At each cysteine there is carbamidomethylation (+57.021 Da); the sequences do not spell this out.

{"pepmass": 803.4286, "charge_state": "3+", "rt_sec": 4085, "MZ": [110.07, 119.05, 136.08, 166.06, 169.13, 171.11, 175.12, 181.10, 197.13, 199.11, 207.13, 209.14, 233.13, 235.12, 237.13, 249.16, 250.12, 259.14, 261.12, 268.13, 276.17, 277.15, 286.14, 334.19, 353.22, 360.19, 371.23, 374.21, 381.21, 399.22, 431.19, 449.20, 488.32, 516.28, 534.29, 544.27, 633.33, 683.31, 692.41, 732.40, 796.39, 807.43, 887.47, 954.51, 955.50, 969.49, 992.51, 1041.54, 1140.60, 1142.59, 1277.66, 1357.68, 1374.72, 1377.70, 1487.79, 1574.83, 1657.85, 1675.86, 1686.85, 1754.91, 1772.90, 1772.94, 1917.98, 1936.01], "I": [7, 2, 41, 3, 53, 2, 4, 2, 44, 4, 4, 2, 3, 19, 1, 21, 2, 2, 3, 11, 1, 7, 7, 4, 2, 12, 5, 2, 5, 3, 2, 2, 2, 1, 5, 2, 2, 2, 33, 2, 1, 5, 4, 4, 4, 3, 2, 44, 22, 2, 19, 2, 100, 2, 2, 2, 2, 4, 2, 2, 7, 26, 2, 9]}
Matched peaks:
y1 +R 175.12
y2 +T 276.17
y4 +LV 488.32
y6 +GF 692.41
y7 +D 807.43
y8 +F 954.51
y9 +S 1041.54
y10 +V 1140.60
y11 +H 1277.66
y12 +P 1374.72
y13 +L 1487.79
y14 +S 1574.83
y15 +T 1675.86
y16 +P 1772.94
y17 +Y 1936.01
b2 +LY 277.15
b3 +P 374.21
y12-17 1357.68
y16-18 1754.91
y17-18 1917.98
b2-18 259.14
a2 249.16
internal PV-28 169.13
internal PT-28 171.11
internal PT-18 181.10
internal PV 197.13
internal PT 199.11
internal PH-28 207.13
internal HV-28 209.14
internal YP-28 233.13
internal PH 235.12
internal HV 237.13
internal YP 261.12
internal PTS-18 268.13
internal PTS 286.14
internal PHV 334.19
internal YPV 360.19
internal PTSL 399.22
internal YPTS 449.20
internal PTSLPH 633.33
Imm-H 110.07
Imm-Y 136.08
Peptide matches:
  LYPVYPTSLPHVSFDGFLVTR 99%
Monoisotopic mass: 2407.2576 Da
Precursor mass error: +2.6 ppm
Share of listed intensity explained: 90%
Cleavages seen: 17 of 20
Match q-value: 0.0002
Protein match: Flagellar filament outer layer protein (flaA, S6A3W7)
Position in protein: 243-263
Precursor neutral mass: 2407.264 Da
Residues whose order the peaks leave open: L1-Y2, G16-F17, L18-V19

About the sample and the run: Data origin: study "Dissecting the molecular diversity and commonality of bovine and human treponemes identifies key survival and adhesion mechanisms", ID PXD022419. Sample conditions: organism: Treponema pedis; material: cell pellet. Protease used: trypsin. The mass spectrometer used for acquisition was Q Exactive.